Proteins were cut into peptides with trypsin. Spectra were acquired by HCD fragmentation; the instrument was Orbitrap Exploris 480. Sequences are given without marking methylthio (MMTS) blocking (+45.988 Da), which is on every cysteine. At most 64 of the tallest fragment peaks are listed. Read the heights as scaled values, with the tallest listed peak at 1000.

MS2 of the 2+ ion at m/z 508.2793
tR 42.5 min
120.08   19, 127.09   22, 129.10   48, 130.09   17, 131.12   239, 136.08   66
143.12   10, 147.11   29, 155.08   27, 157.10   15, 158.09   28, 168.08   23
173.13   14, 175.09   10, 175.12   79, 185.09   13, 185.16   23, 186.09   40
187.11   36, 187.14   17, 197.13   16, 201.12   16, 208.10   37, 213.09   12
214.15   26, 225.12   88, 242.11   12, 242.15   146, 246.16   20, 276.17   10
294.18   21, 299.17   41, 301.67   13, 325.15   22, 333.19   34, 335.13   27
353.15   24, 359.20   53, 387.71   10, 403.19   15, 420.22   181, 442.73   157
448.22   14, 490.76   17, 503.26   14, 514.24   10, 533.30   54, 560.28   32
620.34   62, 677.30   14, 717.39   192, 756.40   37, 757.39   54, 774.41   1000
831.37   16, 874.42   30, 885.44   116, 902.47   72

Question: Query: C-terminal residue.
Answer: Arginine, R.

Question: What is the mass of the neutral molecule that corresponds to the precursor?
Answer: Using (m/z − 1.00728) × 2, the mass is 1014.544 Da.

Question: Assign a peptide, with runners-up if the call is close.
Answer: IQGPSLSGTR, 99%

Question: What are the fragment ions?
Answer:
- 175.12: y(1)
- 276.17: y(2)
- 333.19: y(3)
- 420.22: y(4)
- 533.30: y(5)
- 620.34: y(6)
- 717.39: y(7)
- 359.20: y(7)(2+)
- 774.41: y(8)
- 387.71: y(8)(2+)
- 902.47: y(9)
- 242.15: b(2)
- 299.17: b(3)
- 158.09: y(1)-NH3
- 403.19: y(4)-NH3
- 301.67: y(6)-H2O(2+)
- 756.40: y(8)-H2O
- 757.39: y(8)-NH3
- 885.44: y(9)-NH3
- 442.73: y(9)-H2O(2+)
- 225.12: b(2)-NH3
- 214.15: a(2)
- 127.09: internal GP-CO
- 155.08: internal GP
- 157.10: internal PS-CO
- 173.13: internal SL-CO
- 185.09: internal PS
- 186.09: internal QG
- 201.12: internal SL
- 242.11: internal GPS